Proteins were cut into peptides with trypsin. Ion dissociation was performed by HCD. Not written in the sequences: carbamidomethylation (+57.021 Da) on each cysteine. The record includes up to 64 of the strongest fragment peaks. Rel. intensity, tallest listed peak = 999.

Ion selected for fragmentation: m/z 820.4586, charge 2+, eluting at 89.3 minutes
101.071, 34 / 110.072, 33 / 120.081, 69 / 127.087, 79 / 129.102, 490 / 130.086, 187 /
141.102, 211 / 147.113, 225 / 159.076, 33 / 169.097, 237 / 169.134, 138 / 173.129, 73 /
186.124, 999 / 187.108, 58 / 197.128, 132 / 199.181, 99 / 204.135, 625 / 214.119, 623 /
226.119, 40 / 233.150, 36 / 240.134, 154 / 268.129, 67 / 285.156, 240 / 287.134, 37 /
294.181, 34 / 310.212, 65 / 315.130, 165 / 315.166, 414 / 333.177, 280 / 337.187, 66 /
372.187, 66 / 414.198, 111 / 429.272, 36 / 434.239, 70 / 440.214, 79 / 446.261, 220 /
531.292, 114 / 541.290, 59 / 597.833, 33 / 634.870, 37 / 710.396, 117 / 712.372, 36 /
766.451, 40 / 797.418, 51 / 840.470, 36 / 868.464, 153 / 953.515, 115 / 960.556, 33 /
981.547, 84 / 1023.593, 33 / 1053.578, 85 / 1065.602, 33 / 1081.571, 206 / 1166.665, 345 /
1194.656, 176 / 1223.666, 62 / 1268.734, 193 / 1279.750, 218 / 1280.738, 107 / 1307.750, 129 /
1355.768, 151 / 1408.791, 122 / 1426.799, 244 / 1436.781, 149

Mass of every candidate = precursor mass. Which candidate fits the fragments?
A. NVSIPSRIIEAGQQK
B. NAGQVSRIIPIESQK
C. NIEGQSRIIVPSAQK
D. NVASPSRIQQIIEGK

D - NVASPSRIQQIIEGK. A count of matched b and y ions gives 4 for A, 1 for B, 2 for C and 19 for D.

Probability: 99%
Peak annotations: 186.12: a2, 204.14: y2, 214.12: b2, 129.10: y1-H2O, 315.17: y3-H2O, 1166.67: a11, 333.18: y3, 1426.80: y13, 285.16: b3, 147.11: y1, 446.26: y4, 1279.75: a12, 1081.57: b10, 1268.73: y11, 130.09: y1-NH3, 1194.66: b11, 1355.77: y12, 1436.78: b13, 1307.75: b12, 1408.79: y13-H2O, 710.40: int(PSRIQQ), 953.52: b9, 1053.58: a10, 268.13: b3-NH3, 372.19: b4, 541.29: b10++, 187.11: y2-NH3, 634.87: y11++, 712.37: b7, 101.07: immonium Q, 159.08: int(AS), 597.83: b11++